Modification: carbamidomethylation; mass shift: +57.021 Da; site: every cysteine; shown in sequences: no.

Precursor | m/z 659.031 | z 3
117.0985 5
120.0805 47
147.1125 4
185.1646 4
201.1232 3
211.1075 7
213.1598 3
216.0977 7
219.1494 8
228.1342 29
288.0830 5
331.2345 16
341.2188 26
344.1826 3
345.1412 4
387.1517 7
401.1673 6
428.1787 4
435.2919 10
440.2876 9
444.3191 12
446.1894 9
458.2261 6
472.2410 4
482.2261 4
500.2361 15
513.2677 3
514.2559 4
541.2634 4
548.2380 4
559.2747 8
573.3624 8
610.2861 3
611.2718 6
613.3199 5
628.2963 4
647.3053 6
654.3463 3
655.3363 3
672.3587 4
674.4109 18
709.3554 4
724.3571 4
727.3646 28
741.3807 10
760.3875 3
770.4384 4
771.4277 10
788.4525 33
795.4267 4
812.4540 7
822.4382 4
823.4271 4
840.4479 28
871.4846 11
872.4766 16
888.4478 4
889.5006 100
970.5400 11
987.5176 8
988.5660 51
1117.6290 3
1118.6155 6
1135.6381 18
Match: VQLVGDDLFVTNTEILAK
Probability correct: 0.99
Modified residues: none
Monoisotopic mass: 1974.0674 Da
Backbone bonds with an ion: 13 of 17
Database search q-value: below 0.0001
Interpreted peaks: 147.1125 y1 +K, 331.2345 y3 +LA, 444.3191 y4 +I, 573.3624 y5 +E, 674.4109 y6 +T, 788.4525 y7 +N, 889.5006 y8 +T, 988.5660 y9 +V, 1135.6381 y10 +F, 228.1342 b2 +VQ, 341.2188 b3 +L, 440.2876 b4 +V, 727.3646 b7 +GDD, 840.4479 b8 +L, 987.5176 b9 +F, 201.1232 y2-NH3, 770.4384 y7-H2O, 771.4277 y7-NH3, 871.4846 y8-H2O, 872.4766 y8-NH3, 1117.6290 y10-H2O, 1118.6155 y10-NH3, 211.1075 b2-NH3, 709.3554 b7-H2O, 822.4382 b8-H2O, 823.4271 b8-NH3, 812.4540 a8, 185.1646 int. LV-CO, 213.1598 int. LV, 216.0977 int. TN, 288.0830 int. GDD, 344.1826 int. TEI, 345.1412 int. NTE, 387.1517 int. VGDD, 401.1673 int. GDDL, 446.1894 int. TNTE, 458.2261 int. NTEI, 120.0805 F immonium

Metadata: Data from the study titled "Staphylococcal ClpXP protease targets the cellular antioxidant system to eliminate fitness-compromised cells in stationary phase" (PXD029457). The specimen is from Staphylococcus aureus. The digesting enzyme was trypsin. Acquired on Orbitrap Fusion Lumos.